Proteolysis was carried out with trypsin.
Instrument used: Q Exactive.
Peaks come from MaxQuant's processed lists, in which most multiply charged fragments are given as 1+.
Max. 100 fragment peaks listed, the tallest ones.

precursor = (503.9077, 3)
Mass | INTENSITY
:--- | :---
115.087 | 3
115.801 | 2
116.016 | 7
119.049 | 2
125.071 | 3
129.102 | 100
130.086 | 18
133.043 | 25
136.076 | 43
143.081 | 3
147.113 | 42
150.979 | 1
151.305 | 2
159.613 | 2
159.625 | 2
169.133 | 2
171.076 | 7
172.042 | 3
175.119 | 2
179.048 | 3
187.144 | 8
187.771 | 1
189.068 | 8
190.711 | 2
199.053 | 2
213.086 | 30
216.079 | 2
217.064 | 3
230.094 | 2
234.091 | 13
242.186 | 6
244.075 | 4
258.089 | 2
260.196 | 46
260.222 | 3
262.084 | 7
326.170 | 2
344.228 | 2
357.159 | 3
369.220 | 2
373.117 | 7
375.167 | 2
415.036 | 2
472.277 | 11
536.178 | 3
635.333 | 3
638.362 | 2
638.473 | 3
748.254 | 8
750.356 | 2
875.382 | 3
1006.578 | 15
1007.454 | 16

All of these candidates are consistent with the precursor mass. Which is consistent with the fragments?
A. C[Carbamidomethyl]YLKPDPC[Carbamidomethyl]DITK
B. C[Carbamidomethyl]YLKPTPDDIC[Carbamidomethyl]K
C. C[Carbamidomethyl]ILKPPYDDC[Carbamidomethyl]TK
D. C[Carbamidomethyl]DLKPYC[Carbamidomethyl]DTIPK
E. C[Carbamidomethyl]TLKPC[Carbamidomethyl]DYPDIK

Candidate E, C[Carbamidomethyl]TLKPC[Carbamidomethyl]DYPDIK. Per candidate, the matched b and y ions number 1 for A, 1 for B, 1 for C, 1 for D and 9 for E.

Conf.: confident, 99%
Peak annotations:
129.102 y1-H2O
130.086 y1-NH3
133.043 a1
136.076 imm. Y
147.113 y1
213.086 internal PD
230.094 internal PC[Carbamidomethyl]-CO
234.091 a2
242.186 y2-H2O
244.075 b2-H2O
258.089 internal PC[Carbamidomethyl]
260.196 y2
262.084 b2
326.170 internal PDI
357.159 b3-H2O
373.117 internal PC[Carbamidomethyl]D
375.167 b3
472.277 y4
536.178 internal PC[Carbamidomethyl]DY
635.333 y5
748.254 internal PC[Carbamidomethyl]DYPD
750.356 y6
875.382 b7
1007.454 y8